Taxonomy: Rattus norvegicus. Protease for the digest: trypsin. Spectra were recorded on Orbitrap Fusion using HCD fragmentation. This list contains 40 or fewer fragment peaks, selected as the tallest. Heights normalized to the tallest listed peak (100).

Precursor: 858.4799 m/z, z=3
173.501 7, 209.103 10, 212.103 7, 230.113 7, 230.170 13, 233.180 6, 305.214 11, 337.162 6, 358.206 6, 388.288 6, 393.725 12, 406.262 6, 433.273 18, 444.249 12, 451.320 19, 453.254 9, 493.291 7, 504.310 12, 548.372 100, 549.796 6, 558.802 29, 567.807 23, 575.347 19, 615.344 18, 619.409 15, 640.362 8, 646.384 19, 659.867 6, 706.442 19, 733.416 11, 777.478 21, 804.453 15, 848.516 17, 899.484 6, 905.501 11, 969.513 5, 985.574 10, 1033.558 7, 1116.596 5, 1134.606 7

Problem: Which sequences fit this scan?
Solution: (tmtpro)-QAAASATQTIAAAQHAASAPK(tmtpro)
Reliability: 0.99

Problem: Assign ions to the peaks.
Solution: 548.37 [y2] | 777.48 [y5] | 451.32 [y1] | 646.38 [b4] | 706.44 [y4] | 575.35 [b3] | 433.27 [b1] | 848.52 [y6] | 804.45 [b6] | 619.41 [y3] | 504.31 [b2] | 444.25 [internal TQTI] | 905.50 [b7] | 733.42 [b5] | 305.21 [intact tag] | 209.10 [internal HA] | 985.57 [y7] | 493.29 [y7^2] | 1033.56 [b8] | 1134.61 [b9] | 230.11 [internal TQ] | 212.10 [internal TQ-H2O] | 337.16 [internal AQH] | 1116.60 [b9-H2O]

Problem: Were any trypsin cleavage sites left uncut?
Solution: No missed sites.

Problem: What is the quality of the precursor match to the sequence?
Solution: The calculated value is m/z 858.4812, and the resulting error is -1.5 ppm.

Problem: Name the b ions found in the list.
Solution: b1, b2, b3, b4, b5, b6, b7, b8 and b9.